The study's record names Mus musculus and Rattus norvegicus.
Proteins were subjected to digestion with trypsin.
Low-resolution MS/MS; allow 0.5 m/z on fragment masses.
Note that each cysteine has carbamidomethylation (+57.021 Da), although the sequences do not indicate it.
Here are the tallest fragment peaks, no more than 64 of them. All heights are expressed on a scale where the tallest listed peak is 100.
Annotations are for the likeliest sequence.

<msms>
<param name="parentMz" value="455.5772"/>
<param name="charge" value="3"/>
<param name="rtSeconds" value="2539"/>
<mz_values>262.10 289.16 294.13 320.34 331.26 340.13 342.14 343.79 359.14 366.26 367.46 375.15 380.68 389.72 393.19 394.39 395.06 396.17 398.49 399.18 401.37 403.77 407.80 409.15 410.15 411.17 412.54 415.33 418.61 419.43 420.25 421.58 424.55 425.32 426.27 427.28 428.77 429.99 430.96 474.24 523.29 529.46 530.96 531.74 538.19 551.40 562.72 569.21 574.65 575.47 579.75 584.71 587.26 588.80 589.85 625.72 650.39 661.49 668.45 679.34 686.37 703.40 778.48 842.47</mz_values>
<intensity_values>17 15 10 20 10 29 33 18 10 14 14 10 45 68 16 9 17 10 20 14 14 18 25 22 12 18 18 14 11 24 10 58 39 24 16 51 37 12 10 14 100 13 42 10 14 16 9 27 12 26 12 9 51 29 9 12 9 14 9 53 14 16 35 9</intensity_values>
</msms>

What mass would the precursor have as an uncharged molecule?
It is 1363.710 Da, since (m/z − 1.00728) × 3 gives that value.

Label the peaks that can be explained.
- 289.16: y2 +NR
- 523.29: y4 +SF
- 679.34: y5 +K[Formyl]
- 778.48: y6 +V
- 389.72: y6^2
- 588.80: y10^2
- 474.24: b5
- 587.26: b6 +I
- 294.13: b6^2
- 686.37: b7 +V
- 343.79: b7^2
- 842.47: b8 +K[Formyl]
- 421.58: b8^2
- 262.10: a3 or y4^2

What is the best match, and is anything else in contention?
TSTSPIVK[Formyl]SFNR
Probability correct: 90%

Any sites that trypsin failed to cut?
No missed sites.

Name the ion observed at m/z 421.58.
You are looking at b8^2 at m/z 421.58, which corresponds to the first 8 residues (TSTSPIVK), charge 2+.